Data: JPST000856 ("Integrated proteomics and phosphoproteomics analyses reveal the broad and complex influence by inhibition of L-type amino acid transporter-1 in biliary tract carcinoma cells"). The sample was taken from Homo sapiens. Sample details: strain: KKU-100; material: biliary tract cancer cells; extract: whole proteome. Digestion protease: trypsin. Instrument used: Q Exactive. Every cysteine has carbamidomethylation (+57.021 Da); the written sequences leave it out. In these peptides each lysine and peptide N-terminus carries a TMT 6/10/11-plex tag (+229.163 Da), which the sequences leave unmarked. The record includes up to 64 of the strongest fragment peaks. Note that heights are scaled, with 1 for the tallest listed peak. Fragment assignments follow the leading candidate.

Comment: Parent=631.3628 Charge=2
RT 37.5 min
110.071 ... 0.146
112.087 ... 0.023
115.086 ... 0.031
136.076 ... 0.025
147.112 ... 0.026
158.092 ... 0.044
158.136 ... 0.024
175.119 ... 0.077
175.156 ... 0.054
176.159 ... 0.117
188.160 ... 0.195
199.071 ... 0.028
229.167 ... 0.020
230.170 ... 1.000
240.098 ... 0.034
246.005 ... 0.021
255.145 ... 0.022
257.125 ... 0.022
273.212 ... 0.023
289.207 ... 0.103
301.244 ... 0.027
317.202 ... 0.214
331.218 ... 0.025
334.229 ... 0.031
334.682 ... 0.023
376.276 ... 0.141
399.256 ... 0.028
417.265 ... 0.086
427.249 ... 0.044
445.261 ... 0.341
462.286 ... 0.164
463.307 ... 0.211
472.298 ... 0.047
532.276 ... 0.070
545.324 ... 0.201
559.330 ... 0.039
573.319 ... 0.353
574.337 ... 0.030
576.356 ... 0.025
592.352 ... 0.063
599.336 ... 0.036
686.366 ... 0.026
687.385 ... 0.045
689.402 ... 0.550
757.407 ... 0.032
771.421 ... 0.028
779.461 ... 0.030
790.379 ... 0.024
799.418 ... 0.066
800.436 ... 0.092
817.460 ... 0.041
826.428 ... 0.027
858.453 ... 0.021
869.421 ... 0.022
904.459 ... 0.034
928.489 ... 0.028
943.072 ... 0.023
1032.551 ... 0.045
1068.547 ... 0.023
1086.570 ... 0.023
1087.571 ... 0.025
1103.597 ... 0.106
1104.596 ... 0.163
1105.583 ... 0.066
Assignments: y1 376.28; y2 463.31; y3 592.35; y4 689.40; y5 817.46; b1 317.20; b2 445.26; b3 573.32; b5 799.42; y3-H2O 574.34; y5-NH3 800.44; y6-NH3 928.49; b2-H2O 427.25; b6-NH3 869.42; a1 289.21; a2 417.27; a3 545.32; a5 771.42; int(QQ) 257.13; intact tag 230.17
Top candidate: SQQPESK (0.99)
Modifications: only the fixed ones
Calculated monoisotopic mass: 1260.7080 Da
Precursor error: +2.4 ppm
Intensity explained: 63%
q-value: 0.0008
Protein: Protein kintoun (DNAAF2, Q9NVR5)
Position in protein: 743-749
Protein's organism: Homo sapiens
Neutral mass: 1260.711 Da